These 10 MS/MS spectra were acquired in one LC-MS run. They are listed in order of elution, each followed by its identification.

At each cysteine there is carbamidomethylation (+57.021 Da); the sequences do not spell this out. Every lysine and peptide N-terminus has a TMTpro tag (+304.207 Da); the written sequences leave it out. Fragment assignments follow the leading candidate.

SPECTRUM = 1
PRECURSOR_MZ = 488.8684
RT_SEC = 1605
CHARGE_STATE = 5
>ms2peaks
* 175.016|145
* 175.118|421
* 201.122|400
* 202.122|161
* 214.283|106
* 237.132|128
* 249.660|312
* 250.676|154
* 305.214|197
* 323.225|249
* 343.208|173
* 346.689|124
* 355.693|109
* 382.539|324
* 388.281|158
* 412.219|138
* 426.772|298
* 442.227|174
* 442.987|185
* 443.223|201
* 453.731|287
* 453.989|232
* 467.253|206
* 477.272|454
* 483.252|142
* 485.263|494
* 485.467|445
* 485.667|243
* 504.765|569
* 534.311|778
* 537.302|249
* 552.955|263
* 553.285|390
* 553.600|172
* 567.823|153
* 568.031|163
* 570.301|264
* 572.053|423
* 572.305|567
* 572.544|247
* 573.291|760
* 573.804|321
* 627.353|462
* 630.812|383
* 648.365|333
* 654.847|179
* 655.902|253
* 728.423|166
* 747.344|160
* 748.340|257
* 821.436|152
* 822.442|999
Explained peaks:
175.118  y1 +R
570.301  y5
504.765  y9^2
573.291  y10^2 +H
382.539  y10^3
630.812  y11^2 +D
426.772  b2^2 +KD
534.311  b4^2 +TN
648.365  b6^2 +ID
572.305  b10^3
467.253  y8-H2O^2
485.263  precursor-H2O^5
485.467  precursor-NH3^5
305.214  cleaved tag
485.667  precursor-NH3^5 13C
Proposed peptide: KDTNIDHGQPRPPSNR
Confidence: highly likely, 90%
Competing matches: none close
Calculated monoisotopic mass: 2439.3228 Da | Mass error: -7.0 ppm | Cleavages seen: 8 of 15 | Protein match: Transcription intermediary factor 1-alpha (TRIM24, O15164) | Taxon: Homo sapiens

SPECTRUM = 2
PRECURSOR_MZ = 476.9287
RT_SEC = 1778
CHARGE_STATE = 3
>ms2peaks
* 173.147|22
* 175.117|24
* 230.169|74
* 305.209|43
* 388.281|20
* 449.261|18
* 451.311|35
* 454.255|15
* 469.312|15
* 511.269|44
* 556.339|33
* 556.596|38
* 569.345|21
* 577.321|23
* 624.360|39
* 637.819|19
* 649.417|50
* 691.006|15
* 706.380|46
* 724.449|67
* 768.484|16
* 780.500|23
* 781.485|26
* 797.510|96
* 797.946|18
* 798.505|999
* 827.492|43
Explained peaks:
175.117  y1 +R
454.255  y4 +HAA
511.269  y5 +G
624.360  y6 +L
449.261  b2 +GS
577.321  b3 +Q
706.380  b4 +E
305.209  cleaved tag
Proposed peptide: GSQEVLGHAAR
Confidence: highly likely, 90%
Competing matches: none close
Calculated monoisotopic mass: 1427.7806 Da | Mass error: -11.4 ppm | Cleavages seen: 7 of 10 | Protein match: Man(5)GlcNAc(2)-PP-dolichol translocation protein RFT1 (RFT1, Q96AA3) | Taxon: Homo sapiens

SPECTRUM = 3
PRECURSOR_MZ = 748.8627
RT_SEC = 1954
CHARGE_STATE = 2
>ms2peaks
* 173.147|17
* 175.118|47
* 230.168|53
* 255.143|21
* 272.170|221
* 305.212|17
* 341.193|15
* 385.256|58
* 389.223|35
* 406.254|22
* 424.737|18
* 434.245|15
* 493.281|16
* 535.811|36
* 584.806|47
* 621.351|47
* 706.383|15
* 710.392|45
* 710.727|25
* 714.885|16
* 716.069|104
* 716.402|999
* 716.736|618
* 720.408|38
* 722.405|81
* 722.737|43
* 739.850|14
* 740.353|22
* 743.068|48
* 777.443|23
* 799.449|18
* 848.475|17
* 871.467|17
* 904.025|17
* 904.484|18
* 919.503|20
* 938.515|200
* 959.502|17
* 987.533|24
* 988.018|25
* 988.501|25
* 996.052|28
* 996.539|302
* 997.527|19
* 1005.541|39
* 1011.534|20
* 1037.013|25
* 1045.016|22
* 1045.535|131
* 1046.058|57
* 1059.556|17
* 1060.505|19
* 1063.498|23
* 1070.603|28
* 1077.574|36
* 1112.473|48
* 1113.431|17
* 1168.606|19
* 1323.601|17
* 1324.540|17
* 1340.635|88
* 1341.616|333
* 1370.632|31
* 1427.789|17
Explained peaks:
175.118  y1 +R
272.170  y2 +P
385.256  y3 +L
1063.498  y10
1112.473  b8
255.143  y2-NH3
406.254  a1
740.353  precursor-NH3^2
305.212  cleaved tag
Proposed peptide: EASSSACDLPR
Confidence: highly likely, 90%
Competing matches: none close
Calculated monoisotopic mass: 1495.7261 Da | Mass error: -10.2 ppm | Cleavages seen: 4 of 10 | Protein match: 2-aminoethanethiol dioxygenase (ADO, Q96SZ5) | Taxon: Homo sapiens

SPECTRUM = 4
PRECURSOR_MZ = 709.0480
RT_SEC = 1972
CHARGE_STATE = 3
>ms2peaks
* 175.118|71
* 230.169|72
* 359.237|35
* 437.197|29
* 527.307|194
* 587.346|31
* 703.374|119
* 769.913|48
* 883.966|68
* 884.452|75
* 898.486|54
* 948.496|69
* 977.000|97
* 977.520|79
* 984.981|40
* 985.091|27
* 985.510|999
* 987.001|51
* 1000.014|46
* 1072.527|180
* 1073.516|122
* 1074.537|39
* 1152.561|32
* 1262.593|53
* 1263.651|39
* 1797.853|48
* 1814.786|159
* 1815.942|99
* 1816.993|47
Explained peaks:
175.118  y1 +R
359.237  y3 +IA
587.346  y5 +VE
1072.527  y10
527.307  b4^2
703.374  precursor-NH3^3
Proposed peptide: SNKDGGNQEVEIAR
Confidence: highly likely, 90%
Competing matches: none close
Calculated monoisotopic mass: 2124.1420 Da | Mass error: -9.3 ppm | Cleavages seen: 4 of 13 | Protein match: cAMP-dependent protein kinase type II-alpha regulatory subunit (PRKAR2A, P13861) | Taxon: Homo sapiens

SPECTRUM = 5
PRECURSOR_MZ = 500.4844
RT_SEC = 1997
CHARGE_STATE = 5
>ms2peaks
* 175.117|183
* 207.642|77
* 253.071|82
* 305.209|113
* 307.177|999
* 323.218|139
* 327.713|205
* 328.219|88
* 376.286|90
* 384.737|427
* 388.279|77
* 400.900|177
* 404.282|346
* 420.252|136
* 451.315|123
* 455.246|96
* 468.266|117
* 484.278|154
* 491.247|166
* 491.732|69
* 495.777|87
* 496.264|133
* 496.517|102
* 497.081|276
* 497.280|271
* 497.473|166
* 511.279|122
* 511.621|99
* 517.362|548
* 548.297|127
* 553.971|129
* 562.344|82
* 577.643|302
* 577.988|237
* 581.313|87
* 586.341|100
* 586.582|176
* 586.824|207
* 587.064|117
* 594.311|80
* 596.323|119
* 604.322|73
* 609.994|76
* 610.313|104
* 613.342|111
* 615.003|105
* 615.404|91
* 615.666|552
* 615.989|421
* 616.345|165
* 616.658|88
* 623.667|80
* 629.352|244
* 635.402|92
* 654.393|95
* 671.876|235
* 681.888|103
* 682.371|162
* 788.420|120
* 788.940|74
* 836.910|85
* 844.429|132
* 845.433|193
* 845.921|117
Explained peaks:
175.117  y1 +R
613.342  y5
307.177  y5^2
468.266  y9^3
511.279  y10^3 +E
553.971  y11^3 +Q
577.643  y12^3 +A
615.666  y13^3 +N
404.282  b1 +V
517.362  b2 +L
327.713  b3^2 +H
384.737  b4^2 +N
420.252  b5^2 +A
484.278  b6^2 +Q
586.341  b10^3
629.352  b11^3 +E
596.323  y5-NH3
376.286  a1
497.081  precursor-NH3^5
562.344  internal-EK
305.209  cleaved tag
497.280  precursor-NH3^5 13C
Proposed peptide: VLHNAQEVEKEPGQRR
Confidence: almost certain, 99%
Competing matches: none close
Calculated monoisotopic mass: 2497.4010 Da | Mass error: -6.2 ppm | Cleavages seen: 10 of 15 | Protein match: DNA ligase 3 (LIG3, P49916) | Taxon: Homo sapiens

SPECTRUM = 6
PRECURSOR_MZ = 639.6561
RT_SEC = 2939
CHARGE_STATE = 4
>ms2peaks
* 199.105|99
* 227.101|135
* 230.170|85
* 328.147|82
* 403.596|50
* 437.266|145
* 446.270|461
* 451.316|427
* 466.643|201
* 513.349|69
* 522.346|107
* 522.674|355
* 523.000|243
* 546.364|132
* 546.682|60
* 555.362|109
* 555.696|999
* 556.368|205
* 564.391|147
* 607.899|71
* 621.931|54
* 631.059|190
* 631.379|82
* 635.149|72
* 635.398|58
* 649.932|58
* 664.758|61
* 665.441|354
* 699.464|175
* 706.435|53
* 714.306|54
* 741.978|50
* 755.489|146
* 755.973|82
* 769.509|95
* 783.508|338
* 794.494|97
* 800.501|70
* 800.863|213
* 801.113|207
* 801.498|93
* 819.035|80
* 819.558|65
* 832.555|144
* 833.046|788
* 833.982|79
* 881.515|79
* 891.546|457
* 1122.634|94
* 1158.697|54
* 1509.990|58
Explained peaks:
451.316  y1 +K
564.391  y2 +L
665.441  y3 +T
794.494  y4 +E
891.546  y5 +P
446.270  y5^2
1158.697  y8 +PAV
649.932  b3^2 +KKE
699.464  b4^2 +V
466.643  b4^3
783.508  b6^2 +PA
522.674  b6^3
833.046  b7^2 +V
555.696  b7^3
631.059  b9^3 +PE
437.266  y5-H2O^2
635.149  precursor-H2O^4
635.398  precursor-NH3^4
199.105  internal-PE-CO
227.101  internal-PE
328.147  internal-PET
Proposed peptide: KKEVPAVPETLK
Confidence: almost certain, 99%
Competing matches: none close
Calculated monoisotopic mass: 2554.6204 Da | Mass error: -9.8 ppm | Cleavages seen: 8 of 11 | Protein match: Large ribosomal subunit protein uL30 (RPL7, P18124) | Taxon: Homo sapiens

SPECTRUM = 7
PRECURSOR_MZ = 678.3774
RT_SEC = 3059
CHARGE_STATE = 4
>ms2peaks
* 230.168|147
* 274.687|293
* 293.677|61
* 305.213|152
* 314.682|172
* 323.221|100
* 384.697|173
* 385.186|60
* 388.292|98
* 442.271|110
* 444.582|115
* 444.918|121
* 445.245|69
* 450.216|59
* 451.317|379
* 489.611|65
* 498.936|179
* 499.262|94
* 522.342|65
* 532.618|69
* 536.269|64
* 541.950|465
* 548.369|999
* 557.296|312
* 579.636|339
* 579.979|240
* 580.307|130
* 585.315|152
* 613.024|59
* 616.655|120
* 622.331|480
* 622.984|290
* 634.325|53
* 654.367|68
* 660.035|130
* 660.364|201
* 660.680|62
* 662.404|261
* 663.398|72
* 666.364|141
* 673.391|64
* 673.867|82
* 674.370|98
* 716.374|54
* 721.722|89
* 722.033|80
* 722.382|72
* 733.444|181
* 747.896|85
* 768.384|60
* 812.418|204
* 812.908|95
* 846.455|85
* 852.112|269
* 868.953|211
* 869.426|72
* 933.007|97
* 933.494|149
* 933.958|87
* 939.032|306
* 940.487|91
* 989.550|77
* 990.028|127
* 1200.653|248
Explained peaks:
451.317  y1 +K
548.369  y2 +P
274.687  y2^2
662.404  y3 +N
733.444  y4 +A
442.271  b1 +H
557.296  b2 +D
768.384  b4 +PN
384.697  b4^2
450.216  b5^2 +M
666.364  b6^2 +K
444.582  b6^3
747.896  b7^2 +Y
498.936  b7^3
812.418  b8^2 +E
541.950  b8^3
868.953  b9^2 +L
579.636  b9^3
933.007  b10^2 +Q
622.331  b10^3
989.550  b11^2 +L
660.035  b11^3
721.722  b13^3 +AN
673.867  precursor-H2O^4
305.213  cleaved tag
444.918  b6^3 13C
660.364  b11^3 13C
Proposed peptide: HDPNMKYELQLANPK
Confidence: almost certain, 99%
Competing matches: none close
Calculated monoisotopic mass: 2709.5094 Da | Mass error: -10.6 ppm | Cleavages seen: 13 of 14

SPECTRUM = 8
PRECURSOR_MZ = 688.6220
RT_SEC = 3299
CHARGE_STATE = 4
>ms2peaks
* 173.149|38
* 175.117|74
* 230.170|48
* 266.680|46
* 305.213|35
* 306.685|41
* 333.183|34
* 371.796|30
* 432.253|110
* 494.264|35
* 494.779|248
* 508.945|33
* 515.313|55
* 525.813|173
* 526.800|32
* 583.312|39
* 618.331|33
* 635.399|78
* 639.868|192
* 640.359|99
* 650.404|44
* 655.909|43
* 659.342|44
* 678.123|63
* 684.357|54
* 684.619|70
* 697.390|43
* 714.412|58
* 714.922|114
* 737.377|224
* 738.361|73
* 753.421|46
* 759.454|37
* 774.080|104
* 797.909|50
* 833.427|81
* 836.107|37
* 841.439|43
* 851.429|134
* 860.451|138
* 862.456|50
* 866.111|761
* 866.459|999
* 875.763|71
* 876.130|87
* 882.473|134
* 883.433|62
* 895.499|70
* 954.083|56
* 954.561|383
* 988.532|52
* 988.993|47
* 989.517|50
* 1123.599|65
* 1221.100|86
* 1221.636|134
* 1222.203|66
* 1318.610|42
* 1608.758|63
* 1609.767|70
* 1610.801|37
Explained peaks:
175.117  y1 +R
333.183  y3 +SA
432.253  y4 +V
618.331  y6 +GE
525.813  y7^2 +K
639.868  y9^2 +ID
697.390  y10^2 +D
882.473  y14^2
988.532  y16^2 +PD
659.342  y16^3
266.680  b2^2 +AR
494.779  b6^2
737.377  b11^2
851.429  b13^2 +ID
774.080  b16^3 +KGE
836.107  b18^3 +VS
759.454  b4-NH3
684.357  precursor-NH3^4
305.213  cleaved tag
Proposed peptide: ARPFPDGLAEDIDKGEVSAR
Confidence: almost certain, 99%
Competing matches: none close
Calculated monoisotopic mass: 2750.4848 Da | Mass error: -9.4 ppm | Cleavages seen: 11 of 19

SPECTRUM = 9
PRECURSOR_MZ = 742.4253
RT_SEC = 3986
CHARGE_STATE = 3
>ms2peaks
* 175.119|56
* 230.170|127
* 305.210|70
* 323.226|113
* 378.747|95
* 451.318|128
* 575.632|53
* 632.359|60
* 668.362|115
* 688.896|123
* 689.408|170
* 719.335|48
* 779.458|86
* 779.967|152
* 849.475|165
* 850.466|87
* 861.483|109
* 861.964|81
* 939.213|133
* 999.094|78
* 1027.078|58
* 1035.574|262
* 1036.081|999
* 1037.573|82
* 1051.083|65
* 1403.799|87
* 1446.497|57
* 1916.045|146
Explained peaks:
175.119  y1 +R
849.475  y7
779.458  y10^2 +YKI
668.362  b3 +TFD
632.359  b5^2 +YK
688.896  b6^2 +I
689.408  y9-NH3^2
305.210  cleaved tag
Proposed peptide: TFDYKIPYTTVLR
Confidence: highly likely, 90%
Competing matches: none close
Calculated monoisotopic mass: 2224.2753 Da | Mass error: -9.5 ppm | Cleavages seen: 4 of 12

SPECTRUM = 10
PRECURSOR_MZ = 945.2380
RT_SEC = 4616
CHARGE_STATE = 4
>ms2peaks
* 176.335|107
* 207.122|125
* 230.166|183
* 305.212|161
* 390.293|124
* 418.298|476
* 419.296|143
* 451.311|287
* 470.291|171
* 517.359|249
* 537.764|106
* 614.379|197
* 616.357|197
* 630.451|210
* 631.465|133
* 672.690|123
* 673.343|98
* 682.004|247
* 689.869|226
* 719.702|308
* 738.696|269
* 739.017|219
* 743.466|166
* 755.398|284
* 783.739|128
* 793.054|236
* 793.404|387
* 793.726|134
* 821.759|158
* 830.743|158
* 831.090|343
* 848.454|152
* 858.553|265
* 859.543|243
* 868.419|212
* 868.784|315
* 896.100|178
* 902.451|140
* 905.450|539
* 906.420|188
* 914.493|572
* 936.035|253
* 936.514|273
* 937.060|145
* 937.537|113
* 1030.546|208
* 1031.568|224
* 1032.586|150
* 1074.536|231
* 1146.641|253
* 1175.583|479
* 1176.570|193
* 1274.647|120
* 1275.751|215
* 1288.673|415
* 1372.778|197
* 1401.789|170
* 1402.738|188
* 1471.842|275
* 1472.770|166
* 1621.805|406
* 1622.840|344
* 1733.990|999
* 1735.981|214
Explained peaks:
914.493  y9
1074.536  y10 +C
537.764  y10^2
1175.583  y11 +T
1288.673  y12 +L
1621.805  y15 +GYI
470.291  b3^2 +SKD
689.869  b6^2 +YEF
755.398  b7^2 +M
848.454  b8^2 +W
905.450  b9^2 +N
682.004  b11^3 +PH
719.702  b12^3 +L
738.696  b13^3 +G
793.054  b14^3 +Y
830.743  b15^3 +I
305.212  cleaved tag
Proposed peptide: SKDYEFMWNPHLGYILTCPSNLGTGLR
Confidence: highly likely, 90%
Competing matches: none close
Calculated monoisotopic mass: 3776.9304 Da | Mass error: -2.0 ppm | Cleavages seen: 13 of 26 | Protein match: Creatine kinase B-type (CKB, P12277) | Taxon: Homo sapiens

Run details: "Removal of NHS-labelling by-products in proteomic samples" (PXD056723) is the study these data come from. Species in the dataset: Homo sapiens and Bos taurus. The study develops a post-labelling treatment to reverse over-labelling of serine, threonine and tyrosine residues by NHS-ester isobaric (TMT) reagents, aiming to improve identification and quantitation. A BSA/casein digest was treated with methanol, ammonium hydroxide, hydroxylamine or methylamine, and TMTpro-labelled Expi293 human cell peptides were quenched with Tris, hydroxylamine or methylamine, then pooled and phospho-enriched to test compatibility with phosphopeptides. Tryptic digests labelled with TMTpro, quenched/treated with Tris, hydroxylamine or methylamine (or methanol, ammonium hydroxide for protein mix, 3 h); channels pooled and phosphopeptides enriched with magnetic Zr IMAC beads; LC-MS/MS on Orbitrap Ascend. Sample details: strain: Expi293; material: cell line tryptic peptides; treatment: Tris quench. Proteolysis was carried out with trypsin. The mass spectrometer used was Orbitrap Ascend, with HCD as the fragmentation method.